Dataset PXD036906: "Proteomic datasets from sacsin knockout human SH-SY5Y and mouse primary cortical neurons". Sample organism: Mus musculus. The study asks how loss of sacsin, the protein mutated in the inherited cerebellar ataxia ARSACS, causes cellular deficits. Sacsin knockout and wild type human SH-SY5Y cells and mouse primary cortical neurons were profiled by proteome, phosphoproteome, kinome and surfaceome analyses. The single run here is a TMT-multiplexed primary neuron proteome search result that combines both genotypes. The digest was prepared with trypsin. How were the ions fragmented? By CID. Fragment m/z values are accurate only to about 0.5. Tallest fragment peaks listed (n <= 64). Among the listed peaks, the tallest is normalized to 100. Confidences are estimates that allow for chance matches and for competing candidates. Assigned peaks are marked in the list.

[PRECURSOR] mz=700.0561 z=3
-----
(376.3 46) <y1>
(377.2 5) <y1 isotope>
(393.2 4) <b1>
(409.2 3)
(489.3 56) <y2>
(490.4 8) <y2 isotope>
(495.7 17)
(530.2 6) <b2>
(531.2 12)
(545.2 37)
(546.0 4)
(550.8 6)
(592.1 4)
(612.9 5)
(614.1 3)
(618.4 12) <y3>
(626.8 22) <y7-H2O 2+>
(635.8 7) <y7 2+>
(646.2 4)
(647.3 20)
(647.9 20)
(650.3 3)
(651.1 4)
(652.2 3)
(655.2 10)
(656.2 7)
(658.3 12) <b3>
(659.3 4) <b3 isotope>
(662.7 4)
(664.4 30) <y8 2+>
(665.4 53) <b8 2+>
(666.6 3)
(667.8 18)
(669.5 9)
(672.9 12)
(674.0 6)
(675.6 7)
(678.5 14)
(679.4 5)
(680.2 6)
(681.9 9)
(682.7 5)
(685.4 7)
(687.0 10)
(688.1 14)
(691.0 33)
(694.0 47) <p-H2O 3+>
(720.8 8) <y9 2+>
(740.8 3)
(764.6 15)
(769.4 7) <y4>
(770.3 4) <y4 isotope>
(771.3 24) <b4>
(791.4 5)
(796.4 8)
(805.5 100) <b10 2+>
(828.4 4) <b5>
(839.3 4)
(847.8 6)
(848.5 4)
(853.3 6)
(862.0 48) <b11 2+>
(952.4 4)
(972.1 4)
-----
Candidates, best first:
  [TMT6plex]-YHQIGSGK[TMT6plex]C[Trioxidation]EIK[TMT6plex] | probable, 90%
Mods: a TMT 6/10/11-plex tag on the N-terminus, a TMT 6/10/11-plex tag on K8, trioxidation on C9 and a TMT 6/10/11-plex tag on K12 | Chemical formula: C83[13C]12H155N20[15N]3O27S | Monoisotopic mass: 2097.1497 Da | Mass error: -1.5 ppm | Cleavages seen: 9 of 11 | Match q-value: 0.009 | Measured neutral mass: 2097.146 Da